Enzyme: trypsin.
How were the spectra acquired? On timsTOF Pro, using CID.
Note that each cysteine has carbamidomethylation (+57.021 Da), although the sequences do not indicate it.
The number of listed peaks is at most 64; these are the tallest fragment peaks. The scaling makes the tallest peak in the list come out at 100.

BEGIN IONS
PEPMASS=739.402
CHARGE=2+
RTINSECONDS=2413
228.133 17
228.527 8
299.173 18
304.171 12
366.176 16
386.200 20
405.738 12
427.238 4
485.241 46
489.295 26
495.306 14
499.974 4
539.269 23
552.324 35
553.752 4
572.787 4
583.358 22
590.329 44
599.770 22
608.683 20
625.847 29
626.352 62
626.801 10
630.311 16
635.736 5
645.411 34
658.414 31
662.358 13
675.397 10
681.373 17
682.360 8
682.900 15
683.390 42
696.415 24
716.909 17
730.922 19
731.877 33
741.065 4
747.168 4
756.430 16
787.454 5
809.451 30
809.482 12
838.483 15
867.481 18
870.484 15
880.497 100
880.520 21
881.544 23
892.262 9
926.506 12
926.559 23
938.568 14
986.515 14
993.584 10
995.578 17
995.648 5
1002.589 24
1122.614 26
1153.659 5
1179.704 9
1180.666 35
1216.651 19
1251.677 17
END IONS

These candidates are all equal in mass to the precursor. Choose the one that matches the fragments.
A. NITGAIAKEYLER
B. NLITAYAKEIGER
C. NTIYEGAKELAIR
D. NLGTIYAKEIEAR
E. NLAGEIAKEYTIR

Option E: NLAGEIAKEYTIR. b and y ions matched to peaks: 3 for A, 2 for B, 0 for C, 4 for D and 11 for E.

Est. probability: 0.99
Ions assigned:
228.133  b2
299.173  b3
485.241  b5
552.324  y4
590.329  y10(2+)
625.847  y11(2+)
681.373  y5
809.451  y6
880.497  y7
926.506  b9
993.584  y8
1122.614  y9